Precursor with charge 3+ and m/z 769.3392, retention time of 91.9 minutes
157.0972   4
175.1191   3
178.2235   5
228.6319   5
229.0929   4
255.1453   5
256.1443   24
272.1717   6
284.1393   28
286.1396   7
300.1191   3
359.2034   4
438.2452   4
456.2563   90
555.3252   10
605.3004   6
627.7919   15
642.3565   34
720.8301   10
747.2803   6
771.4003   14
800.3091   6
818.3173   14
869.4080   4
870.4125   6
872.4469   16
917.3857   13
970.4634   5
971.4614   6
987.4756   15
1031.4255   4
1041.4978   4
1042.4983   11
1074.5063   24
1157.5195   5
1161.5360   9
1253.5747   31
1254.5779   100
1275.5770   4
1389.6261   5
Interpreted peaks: 175.1191 -> y1 | 272.1717 -> y2 | 359.2034 -> y3 | 456.2563 -> y4 | 228.6319 -> y4(2+) | 555.3252 -> y5 | 642.3565 -> y6 | 771.4003 -> y7 | 872.4469 -> y8 | 987.4756 -> y9 | 1074.5063 -> y10 | 1161.5360 -> y11 | 1275.5770 -> y12 | 1389.6261 -> y13 | 157.0972 -> b2 | 286.1396 -> b3 | 747.2803 -> b8 | 818.3173 -> b9 | 917.3857 -> b10 | 1031.4255 -> b11 | 255.1453 -> y2-NH3 | 438.2452 -> y4-H2O | 800.3091 -> b9-H2O | 229.0929 -> int(NN)
Proposed sequence: VGEC[Methylthio]SGPAAVNNSSDTESVPSPR (confident, 99%)
Modified residues: methylthio (MMTS) blocking on C4 | Chemical formula: C91H148N28O38S2 | Calculated mass: 2304.9951 Da | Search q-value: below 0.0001 | Species: Mus musculus | Precursor neutral mass: 2304.996 Da

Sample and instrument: Derived from Mus musculus. Enzyme: trypsin. Fragmentation was done with HCD.